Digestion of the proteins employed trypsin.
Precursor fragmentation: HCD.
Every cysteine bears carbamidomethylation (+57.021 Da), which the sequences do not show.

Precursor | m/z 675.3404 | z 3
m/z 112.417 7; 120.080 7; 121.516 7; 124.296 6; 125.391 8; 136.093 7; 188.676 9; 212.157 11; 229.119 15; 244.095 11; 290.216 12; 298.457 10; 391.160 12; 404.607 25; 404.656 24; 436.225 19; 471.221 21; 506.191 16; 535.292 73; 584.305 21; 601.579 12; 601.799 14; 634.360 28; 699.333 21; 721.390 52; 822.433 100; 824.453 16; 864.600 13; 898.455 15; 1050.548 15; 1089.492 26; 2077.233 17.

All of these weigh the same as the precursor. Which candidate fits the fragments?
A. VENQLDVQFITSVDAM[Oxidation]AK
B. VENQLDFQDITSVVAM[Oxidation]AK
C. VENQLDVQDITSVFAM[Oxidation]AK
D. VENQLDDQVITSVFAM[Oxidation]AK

B
Matches among the b and y ions: 6 for A, 12 for B, 6 for C and 6 for D.

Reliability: 99%
Labelled peaks: 120.080: F immonium; 229.119: b2; 244.095: internal EN; 391.160: internal DFQ; 436.225: y4; 471.221: b4; 506.191: internal DFQD; 535.292: y5; 584.305: b5; 634.360: y6; 699.333: b6; 721.390: y7; 822.433: y8; 898.455: y16++; 1050.548: y10; 1089.492: b9